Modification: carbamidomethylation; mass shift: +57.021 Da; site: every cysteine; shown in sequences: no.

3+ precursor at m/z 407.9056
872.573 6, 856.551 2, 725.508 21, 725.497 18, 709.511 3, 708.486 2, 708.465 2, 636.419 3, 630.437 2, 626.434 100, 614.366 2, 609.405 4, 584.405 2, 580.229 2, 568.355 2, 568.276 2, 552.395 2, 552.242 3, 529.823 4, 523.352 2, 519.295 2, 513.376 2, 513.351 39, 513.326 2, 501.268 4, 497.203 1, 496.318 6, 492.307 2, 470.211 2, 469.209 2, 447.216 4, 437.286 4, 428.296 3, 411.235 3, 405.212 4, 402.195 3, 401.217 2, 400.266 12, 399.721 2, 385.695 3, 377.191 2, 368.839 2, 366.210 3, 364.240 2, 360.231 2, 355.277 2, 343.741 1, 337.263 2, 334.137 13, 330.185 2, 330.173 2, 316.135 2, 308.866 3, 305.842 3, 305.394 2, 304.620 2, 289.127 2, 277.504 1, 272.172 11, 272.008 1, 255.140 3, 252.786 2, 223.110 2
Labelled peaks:
y2+ +PR: 272.17
y3+ +K: 400.27
y4+ +L: 513.35
y5+ +L: 626.43
y6+ +V: 725.51
y7+ +F: 872.57
y9++ +GE: 529.82
b4+: 497.20
y5-NH3+: 609.41
y6-NH3+: 708.49
y8-H2O++: 492.31
a4+: 469.21
internal-GEF: 334.14
internal-FVL: 360.23
Proposed sequence: YGEFVLLKPR (99%)
Molecular formula: C59H92N14O14; Precursor error: +2.6 ppm; Share of listed intensity explained: 62%; Bond coverage: 7 of 9; Organism: Caulobacter vibrioides; Order taken from the database: G2-E3, P9-R10

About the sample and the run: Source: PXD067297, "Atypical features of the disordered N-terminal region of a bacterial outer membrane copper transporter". This one is from Caulobacter vibrioides NA1000. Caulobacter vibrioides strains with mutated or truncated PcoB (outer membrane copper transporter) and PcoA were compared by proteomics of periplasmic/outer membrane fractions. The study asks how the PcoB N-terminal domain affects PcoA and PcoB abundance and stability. Cleaved with trypsin. The mass spectrometer used for acquisition was timsTOF Pro.